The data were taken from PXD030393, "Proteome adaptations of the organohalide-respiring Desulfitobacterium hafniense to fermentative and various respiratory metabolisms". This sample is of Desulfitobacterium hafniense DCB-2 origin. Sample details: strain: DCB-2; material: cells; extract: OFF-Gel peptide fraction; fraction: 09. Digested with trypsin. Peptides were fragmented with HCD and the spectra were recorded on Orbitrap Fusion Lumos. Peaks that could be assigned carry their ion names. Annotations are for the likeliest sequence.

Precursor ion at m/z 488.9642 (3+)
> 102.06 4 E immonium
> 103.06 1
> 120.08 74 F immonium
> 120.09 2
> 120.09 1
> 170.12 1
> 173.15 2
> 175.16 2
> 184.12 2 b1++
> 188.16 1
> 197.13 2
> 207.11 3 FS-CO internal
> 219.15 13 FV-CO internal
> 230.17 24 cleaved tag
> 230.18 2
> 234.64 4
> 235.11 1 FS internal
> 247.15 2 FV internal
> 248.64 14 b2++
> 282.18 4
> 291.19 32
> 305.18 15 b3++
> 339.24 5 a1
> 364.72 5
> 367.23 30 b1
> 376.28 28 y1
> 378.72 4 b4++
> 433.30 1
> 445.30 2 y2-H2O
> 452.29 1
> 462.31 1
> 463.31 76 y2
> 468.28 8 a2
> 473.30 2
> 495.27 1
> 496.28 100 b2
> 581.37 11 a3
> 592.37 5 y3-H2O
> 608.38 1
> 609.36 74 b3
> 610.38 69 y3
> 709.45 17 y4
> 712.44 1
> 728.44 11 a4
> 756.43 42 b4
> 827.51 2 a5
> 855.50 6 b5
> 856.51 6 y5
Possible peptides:
1. (+229.16)-HEIFVFSK(+229.16) (secure, 99%)
Calculated monoisotopic mass: 1463.8542 Da | Explained intensity: 90% | Bonds covered: 7 of 7 | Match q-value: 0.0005 | Source protein: Glycosyl transferase family 2 (Dhaf_4188, B8FTV3) | Location: 490-497 | Species: Desulfitobacterium hafniense | Precursor neutral mass: 1463.871 Da